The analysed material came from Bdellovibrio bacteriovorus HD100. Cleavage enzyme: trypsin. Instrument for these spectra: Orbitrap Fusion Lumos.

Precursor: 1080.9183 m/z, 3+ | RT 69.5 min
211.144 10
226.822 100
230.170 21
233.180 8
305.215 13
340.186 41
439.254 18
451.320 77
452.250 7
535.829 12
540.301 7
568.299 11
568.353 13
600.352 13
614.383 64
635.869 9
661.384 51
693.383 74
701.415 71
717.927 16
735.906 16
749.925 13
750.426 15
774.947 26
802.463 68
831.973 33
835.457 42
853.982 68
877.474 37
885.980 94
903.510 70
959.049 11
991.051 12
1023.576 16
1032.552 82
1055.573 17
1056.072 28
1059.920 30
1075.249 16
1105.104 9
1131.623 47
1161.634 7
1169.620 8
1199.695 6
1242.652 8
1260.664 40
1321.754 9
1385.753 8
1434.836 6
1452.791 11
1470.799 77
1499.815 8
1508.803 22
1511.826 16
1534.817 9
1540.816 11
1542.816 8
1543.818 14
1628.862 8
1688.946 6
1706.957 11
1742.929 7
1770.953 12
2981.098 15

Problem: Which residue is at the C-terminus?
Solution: K = lysine.

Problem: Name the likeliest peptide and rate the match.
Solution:
1. [+304.2071]-M[+15.9949]SK[+304.2071]VEADLNGTPIEVETTSYK[+304.2071]	confident

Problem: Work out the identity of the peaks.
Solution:
m/z 451.320: y1
m/z 614.383: y2
m/z 701.415: y3
m/z 802.463: y4
m/z 903.510: y5
m/z 1032.552: y6
m/z 1131.623: y7
m/z 1260.664: y8
m/z 1470.799: y10
m/z 735.906: y10++
m/z 1628.862: y12
m/z 452.250: b1
m/z 535.829: b4++
m/z 1199.695: b5
m/z 600.352: b5++
m/z 635.869: b6++
m/z 1385.753: b7
m/z 693.383: b7++
m/z 749.925: b8++
m/z 835.457: b10++
m/z 1770.953: b11
m/z 885.980: b11++
m/z 991.051: b13++
m/z 1055.573: b14++
m/z 1105.104: b15++
m/z 1169.620: b16++
m/z 1242.652: y8-H2O
m/z 1452.791: y10-H2O
m/z 1321.754: b7-CH4SO
m/z 1434.836: b8-CH4SO
m/z 1706.957: b11-CH4SO
m/z 877.474: b11-NH3++
m/z 1075.249: precursor-NH3+++
m/z 211.144: int(PI)
m/z 340.186: int(PIE)
m/z 439.254: int(PIEV)
m/z 568.299: int(PIEVE)
m/z 305.215: whole tag
m/z 750.426: b8++ 13C
m/z 1056.072: b14++ 13C

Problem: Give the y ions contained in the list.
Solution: y1, y2, y3, y4, y5, y6, y7, y8, y10 and y12.